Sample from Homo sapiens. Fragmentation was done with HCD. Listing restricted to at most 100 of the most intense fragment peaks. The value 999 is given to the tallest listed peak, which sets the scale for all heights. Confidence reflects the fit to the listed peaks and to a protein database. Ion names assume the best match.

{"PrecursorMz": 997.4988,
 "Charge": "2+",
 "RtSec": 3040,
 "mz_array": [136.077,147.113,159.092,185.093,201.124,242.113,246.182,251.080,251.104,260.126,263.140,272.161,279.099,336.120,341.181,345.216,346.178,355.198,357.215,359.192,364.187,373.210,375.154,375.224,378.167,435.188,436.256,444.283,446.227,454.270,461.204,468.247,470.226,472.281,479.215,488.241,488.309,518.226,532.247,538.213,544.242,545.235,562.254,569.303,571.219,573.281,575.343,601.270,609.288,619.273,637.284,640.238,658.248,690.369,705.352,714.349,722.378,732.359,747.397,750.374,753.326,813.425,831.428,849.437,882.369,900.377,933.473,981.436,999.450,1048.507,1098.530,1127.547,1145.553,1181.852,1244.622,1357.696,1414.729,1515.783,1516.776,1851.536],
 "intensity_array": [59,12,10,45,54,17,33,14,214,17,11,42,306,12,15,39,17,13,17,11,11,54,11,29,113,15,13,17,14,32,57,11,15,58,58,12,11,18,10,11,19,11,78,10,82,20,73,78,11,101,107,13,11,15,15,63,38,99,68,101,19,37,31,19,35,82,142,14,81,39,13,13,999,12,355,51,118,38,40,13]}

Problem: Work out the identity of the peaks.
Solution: y1 (147.113), y2 (246.182), y3 (375.224), y4 (488.309), y5 (575.343), y6 (690.369), y7 (747.397), y8 (933.473), y9 (1048.507), y10 (1145.553), y10^2 (573.281), y11 (1244.622), y12 (1357.696), y13 (1414.729), y14 (1515.783), b2 (279.099), b3 (378.167), b4 (479.215), b6 (637.284), b7 (750.374), b8 (849.437), y3-18 (357.215), y10-18 (1127.547), b4-18 (461.204), b5-18 (562.254), b6-18 (619.273), b7-18 (732.359), b8-18 (831.428), a2 (251.104), a6 (609.288), a7 (722.378), internal-VT (201.124), internal-TTG-18 (242.113), internal-TTG (260.126), internal-YV (263.140), internal-TGI (272.161), internal-YVT-18 (346.178), internal-VTTG (359.192), internal-YVT (364.187), internal-TTGI (373.210), internal-PDWGD (571.219), internal-PDWGDS (658.248), Y immonium (136.077), W immonium (159.092), y14+i (1516.776)

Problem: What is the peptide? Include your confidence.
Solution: DYVTTGIVPDWGDSIEVK [99%]

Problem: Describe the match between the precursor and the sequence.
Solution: Calculation gives m/z 997.4913, hence an error of +7.5 ppm.

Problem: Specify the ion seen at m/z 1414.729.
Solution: The m/z 1414.729 peak is y13, meaning the last 13 residues (GIVPDWGDSIEVK), charge 1+.

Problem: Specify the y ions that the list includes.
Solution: y1, y2, y3, y4, y5, y6, y7, y8, y9, y10, y11, y12, y13 and y14.

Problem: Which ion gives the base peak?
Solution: At m/z 1145.553 the ion is y10, which denotes the last 10 residues (PDWGDSIEVK), charge 1+.